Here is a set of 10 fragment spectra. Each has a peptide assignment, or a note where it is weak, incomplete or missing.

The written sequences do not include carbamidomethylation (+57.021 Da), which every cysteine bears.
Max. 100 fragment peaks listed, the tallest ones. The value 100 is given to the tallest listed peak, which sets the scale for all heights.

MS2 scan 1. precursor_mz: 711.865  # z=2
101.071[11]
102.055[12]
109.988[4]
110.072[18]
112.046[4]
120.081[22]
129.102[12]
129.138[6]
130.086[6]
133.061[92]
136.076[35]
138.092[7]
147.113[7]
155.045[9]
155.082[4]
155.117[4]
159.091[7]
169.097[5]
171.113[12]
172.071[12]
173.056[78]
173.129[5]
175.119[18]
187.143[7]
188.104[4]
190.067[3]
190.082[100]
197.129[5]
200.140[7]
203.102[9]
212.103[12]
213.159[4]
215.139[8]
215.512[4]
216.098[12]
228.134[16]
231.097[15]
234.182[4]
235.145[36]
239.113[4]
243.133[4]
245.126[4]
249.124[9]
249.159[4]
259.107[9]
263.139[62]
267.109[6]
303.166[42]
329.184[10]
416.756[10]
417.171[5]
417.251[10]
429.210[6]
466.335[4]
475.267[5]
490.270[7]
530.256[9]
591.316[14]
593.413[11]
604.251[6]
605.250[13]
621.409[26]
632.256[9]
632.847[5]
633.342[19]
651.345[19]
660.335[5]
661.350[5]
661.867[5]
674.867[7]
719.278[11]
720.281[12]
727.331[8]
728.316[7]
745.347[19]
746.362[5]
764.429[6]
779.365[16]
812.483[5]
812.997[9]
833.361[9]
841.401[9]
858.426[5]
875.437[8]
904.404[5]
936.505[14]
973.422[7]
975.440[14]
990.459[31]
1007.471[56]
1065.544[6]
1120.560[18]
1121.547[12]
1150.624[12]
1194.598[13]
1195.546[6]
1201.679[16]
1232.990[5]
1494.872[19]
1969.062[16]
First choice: YVINTSTNNIIGN
Confidence: 99%
Calculated mass: 1421.7151 Da; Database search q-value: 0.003; Protein's organism: Flavobacterium johnsoniae; Specificity: one end was not made by the enzyme
Matched peaks:
133.06	y1
190.08	y2
303.17	y3
263.14	b2
490.27	b4
591.32	b5
1007.47	b9
1120.56	b10
172.07	y2-H2O
173.06	y2-NH3
245.13	b2-H2O
660.34	b6-H2O
990.46	b9-NH3
235.15	a2
171.11	IG internal
188.10	NT-CO internal
200.14	IN-CO internal
213.16	VI internal
216.10	NT internal
228.13	IN internal
329.18	INT internal
417.17	STNN internal
136.08	immonium Y

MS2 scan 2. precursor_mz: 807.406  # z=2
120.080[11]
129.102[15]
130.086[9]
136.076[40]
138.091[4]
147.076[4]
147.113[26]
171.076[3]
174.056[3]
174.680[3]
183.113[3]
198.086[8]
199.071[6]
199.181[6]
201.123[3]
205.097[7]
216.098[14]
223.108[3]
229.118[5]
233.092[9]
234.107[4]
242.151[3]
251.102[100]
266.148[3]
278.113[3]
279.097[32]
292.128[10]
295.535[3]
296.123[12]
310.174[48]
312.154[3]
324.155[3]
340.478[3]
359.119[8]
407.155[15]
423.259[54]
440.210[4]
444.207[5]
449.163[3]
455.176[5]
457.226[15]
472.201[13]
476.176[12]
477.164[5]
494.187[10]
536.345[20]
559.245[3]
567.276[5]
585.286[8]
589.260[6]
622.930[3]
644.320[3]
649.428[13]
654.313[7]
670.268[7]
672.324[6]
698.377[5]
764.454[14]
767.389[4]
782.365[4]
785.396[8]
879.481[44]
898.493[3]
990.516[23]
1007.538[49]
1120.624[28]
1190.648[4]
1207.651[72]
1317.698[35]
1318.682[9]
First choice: N[Deamidated]YQSLQDDLILYK
Confidence: 98%
Calculated mass: 1612.7985 Da; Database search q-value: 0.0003; Protein's organism: Flavobacterium johnsoniae
Matched peaks:
147.11	y1
310.17	y2
423.26	y3
536.35	y4
649.43	y5
764.45	y6
879.48	y7
1007.54	y8
1120.62	y9
1207.65	y10
279.10	b2
407.16	b3
494.19	b4
129.10	y1-H2O
130.09	y1-NH3
990.52	y8-NH3
1317.70	y11-H2O
1318.68	y11-NH3
476.18	b4-H2O
477.16	b4-NH3
589.26	b5-H2O
251.10	a2
183.11	SL-H2O internal
198.09	QS-H2O internal
201.12	SL internal
216.10	QS internal
229.12	DL internal
242.15	LQ internal
292.13	YQ internal
359.12	QDD internal
444.21	SLQD internal
457.23	DDLI internal
472.20	LQDD internal
136.08	immonium Y

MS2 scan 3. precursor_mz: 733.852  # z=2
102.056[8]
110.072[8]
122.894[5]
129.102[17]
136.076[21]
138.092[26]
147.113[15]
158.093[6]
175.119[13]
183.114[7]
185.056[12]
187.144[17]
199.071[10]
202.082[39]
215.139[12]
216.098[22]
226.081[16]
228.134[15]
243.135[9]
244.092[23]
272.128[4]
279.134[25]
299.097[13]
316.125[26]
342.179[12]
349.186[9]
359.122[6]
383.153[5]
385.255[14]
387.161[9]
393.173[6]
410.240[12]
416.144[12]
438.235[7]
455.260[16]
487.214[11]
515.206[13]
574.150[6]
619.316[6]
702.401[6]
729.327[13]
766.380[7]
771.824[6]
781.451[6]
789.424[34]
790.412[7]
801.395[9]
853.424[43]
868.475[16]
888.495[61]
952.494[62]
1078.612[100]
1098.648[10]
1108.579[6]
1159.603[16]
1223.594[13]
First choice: NEN[Deamidated]GVVSFSM[Oxidation]PIR
Confidence: 99%
Calculated mass: 1465.6871 Da; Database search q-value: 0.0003; Protein's organism: Flavobacterium johnsoniae
Matched peaks:
175.12	y1
385.26	y3
619.32	y5
766.38	y6
853.42	y7
952.49	y8
1108.58	y10
1223.59	y11
244.09	b2
359.12	b3
416.14	b4
515.21	b5
158.09	y1-NH3
789.42	y7-CH4SO
888.50	y8-CH4SO
1159.60	y11-CH4SO
226.08	b2-H2O
216.10	a2
487.21	a5
102.06	immonium E

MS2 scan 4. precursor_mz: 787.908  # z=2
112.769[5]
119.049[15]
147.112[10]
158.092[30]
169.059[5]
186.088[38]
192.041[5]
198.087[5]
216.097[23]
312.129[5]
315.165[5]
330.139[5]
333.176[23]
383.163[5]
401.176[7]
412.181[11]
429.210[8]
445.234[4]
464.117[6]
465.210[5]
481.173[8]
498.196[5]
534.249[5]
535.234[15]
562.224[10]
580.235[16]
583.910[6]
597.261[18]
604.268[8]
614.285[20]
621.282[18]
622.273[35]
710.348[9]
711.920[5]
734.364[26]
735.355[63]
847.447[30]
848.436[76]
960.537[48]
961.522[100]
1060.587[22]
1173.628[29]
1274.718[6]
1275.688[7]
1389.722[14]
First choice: NANTNVIILSSN[Deamidated]GEK
Confidence: 95%
Calculated mass: 1573.7948 Da; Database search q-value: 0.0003; Protein's organism: Flavobacterium johnsoniae
Matched peaks:
147.11	y1
333.18	y3
535.23	y5
622.27	y6
735.36	y7
848.44	y8
961.52	y9
1060.59	y10
1275.69	y12
1389.72	y13
186.09	b2
401.18	b4
614.29	b6
315.17	y3-H2O
604.27	y6-H2O
169.06	b2-NH3
383.16	b4-H2O
498.20	b5-NH3
597.26	b6-NH3
710.35	b7-NH3
158.09	a2
198.09	NT-H2O internal
216.10	NT internal
312.13	NTN-H2O internal
330.14	NTN internal
429.21	NTNV internal

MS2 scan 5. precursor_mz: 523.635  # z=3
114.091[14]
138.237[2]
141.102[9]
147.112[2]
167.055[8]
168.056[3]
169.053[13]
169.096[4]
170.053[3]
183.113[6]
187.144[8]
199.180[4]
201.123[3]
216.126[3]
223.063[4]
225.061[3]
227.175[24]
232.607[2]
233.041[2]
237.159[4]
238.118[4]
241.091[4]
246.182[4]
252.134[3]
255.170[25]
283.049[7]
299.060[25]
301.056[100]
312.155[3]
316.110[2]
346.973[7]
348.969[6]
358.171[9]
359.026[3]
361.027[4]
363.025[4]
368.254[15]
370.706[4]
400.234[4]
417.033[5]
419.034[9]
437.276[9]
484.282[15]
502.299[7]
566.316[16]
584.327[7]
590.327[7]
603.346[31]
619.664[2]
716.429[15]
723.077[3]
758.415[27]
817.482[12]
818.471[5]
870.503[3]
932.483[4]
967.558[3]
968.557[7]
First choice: [Acetyl]-VILSEPATITNAAVK
Confidence: 90%
Calculated mass: 1567.8821 Da; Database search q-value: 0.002; Protein's organism: Flavobacterium johnsoniae
Matched peaks:
147.11	y1
246.18	y2
502.30	y5
603.35	y6
716.43	y7
817.48	y8
255.17	b2
368.25	b3
584.33	b5
400.23	y8-H2O(2+)
870.50	y9-H2O
967.56	y10-H2O
484.28	y10-H2O(2+)
237.16	b2-H2O
437.28	b4-H2O
566.32	b5-H2O
114.09	a1
227.18	a2
141.10	PA-CO internal
169.10	PA internal
183.11	LS-H2O internal
201.12	LS internal
358.17	TNAA internal

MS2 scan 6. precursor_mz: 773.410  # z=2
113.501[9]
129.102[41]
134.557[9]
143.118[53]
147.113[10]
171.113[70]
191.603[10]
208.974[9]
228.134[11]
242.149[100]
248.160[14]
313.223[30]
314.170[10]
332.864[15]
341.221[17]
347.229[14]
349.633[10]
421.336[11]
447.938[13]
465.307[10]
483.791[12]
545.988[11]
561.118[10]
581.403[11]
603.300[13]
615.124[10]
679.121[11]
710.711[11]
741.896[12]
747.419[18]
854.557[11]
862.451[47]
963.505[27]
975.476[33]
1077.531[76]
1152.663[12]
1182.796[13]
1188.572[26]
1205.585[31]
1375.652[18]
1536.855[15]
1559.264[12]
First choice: AVAVQNTN[Deamidated]TAEVVTK
Confidence: 99%
Calculated mass: 1544.8046 Da; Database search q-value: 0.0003; Protein's organism: Flavobacterium johnsoniae
Matched peaks:
147.11	y1
248.16	y2
347.23	y3
747.42	y7
862.45	y8
963.51	y9
1077.53	y10
1205.59	y11
603.30	y11(2+)
171.11	b2
242.15	b3
341.22	b4
129.10	y1-H2O
1188.57	y11-NH3
143.12	a2
313.22	a4
228.13	VQ internal

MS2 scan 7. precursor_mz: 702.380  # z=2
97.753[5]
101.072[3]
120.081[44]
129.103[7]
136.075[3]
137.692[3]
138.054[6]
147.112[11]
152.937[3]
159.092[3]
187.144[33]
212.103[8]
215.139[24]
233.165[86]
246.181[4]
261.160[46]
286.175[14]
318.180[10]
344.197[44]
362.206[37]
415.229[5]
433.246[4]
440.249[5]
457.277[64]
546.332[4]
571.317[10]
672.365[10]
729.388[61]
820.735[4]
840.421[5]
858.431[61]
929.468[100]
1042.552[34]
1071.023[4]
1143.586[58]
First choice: FITLAEGTNPNVK
Confidence: 99%
Calculated mass: 1402.7456 Da; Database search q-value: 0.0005; Specificity: one end was not made by the enzyme
Matched peaks:
147.11	y1
246.18	y2
457.28	y4
571.32	y5
672.37	y6
729.39	y7
858.43	y8
929.47	y9
1042.55	y10
261.16	b2
362.21	b3
546.33	b5
129.10	y1-H2O
440.25	y4-NH3
840.42	y8-H2O
344.20	b3-H2O
233.17	a2
187.14	IT-CO internal
212.10	NP internal
215.14	IT internal
286.18	TLA internal
120.08	immonium F

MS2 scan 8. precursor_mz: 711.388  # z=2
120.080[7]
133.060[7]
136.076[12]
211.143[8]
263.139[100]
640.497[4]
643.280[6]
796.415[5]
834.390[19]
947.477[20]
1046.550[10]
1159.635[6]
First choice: KNDELYAIVLPF
Confidence: 90%
Calculated mass: 1420.7602 Da; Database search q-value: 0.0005; Specificity: one end was not made by the enzyme
Matched peaks:
263.14	y2
834.39	b7
947.48	b8
1046.55	b9
1159.64	b10
211.14	LP internal
120.08	immonium F
136.08	immonium Y

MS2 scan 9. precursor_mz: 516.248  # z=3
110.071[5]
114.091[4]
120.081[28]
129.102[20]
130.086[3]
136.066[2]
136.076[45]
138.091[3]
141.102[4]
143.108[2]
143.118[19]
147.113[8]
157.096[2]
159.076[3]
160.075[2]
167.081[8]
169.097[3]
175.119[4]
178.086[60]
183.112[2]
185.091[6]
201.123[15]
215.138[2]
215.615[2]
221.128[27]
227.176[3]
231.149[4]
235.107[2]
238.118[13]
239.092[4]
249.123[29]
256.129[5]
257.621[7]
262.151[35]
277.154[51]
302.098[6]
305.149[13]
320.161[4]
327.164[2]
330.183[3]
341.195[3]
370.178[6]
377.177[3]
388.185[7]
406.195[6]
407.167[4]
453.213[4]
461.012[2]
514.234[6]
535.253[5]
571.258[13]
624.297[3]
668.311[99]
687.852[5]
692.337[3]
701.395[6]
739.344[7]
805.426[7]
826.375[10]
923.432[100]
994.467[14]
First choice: [Acetyl]-YVTFAPSAPGHDSR
Confidence: 80%
Matched peaks:
175.12	y1
262.15	y2
377.18	y3
514.23	y4
257.62	y4(2+)
571.26	y5
668.31	y6
739.34	y7
370.18	y7(2+)
826.38	y8
923.43	y9
994.47	y10
305.15	b2
406.20	b3
624.30	b5
453.21	y9-H2O(2+)
388.19	b3-H2O
535.25	b4-H2O
178.09	a1
277.15	a2
141.10	AP-CO internal
157.10	PS-CO internal
159.08	SA internal
167.08	PS-H2O internal
169.10	AP internal
183.11	VT-H2O internal
185.09	PS internal
201.12	VT internal
221.13	TF-CO internal
238.12	APS-H2O internal
249.12	TF internal
256.13	APS internal
320.16	TFA internal
327.16	APSA internal
407.17	PGHD internal
110.07	immonium H
120.08	immonium F
136.08	immonium Y

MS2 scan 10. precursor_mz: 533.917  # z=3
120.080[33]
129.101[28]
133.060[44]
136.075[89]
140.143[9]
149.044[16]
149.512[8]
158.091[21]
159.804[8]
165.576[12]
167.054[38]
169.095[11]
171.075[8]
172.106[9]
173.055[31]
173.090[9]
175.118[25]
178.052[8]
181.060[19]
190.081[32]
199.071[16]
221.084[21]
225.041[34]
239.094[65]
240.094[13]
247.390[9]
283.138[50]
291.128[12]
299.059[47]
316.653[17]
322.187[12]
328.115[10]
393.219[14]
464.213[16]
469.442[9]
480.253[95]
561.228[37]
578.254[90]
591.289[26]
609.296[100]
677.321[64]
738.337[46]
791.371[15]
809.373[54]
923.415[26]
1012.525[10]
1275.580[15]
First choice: KN[Deamidated]GYNVNAEESAFR
Confidence: 90%
Calculated mass: 1598.7325 Da; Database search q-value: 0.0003
Matched peaks:
175.12	y1
322.19	y2
393.22	y3
480.25	y4
609.30	y5
738.34	y6
809.37	y7
923.42	y8
464.21	b4
578.25	b5
677.32	b6
791.37	b7
158.09	y1-NH3
591.29	y5-H2O
283.14	b3-H2O
561.23	b5-NH3
173.06	N[Deamidated]G internal
120.08	immonium F
136.08	immonium Y

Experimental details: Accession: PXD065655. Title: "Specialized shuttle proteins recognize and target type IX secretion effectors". Organism(s): Flavobacterium johnsoniae. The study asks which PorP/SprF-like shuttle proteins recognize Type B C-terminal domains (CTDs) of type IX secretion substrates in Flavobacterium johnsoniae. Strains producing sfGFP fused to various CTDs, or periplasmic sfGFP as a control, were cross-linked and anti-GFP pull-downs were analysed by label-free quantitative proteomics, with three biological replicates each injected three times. The digestion used trypsin. MS used: Q Exactive Plus. Fragment m/z values are singly charged equivalents where a charge could be assigned, and as recorded otherwise.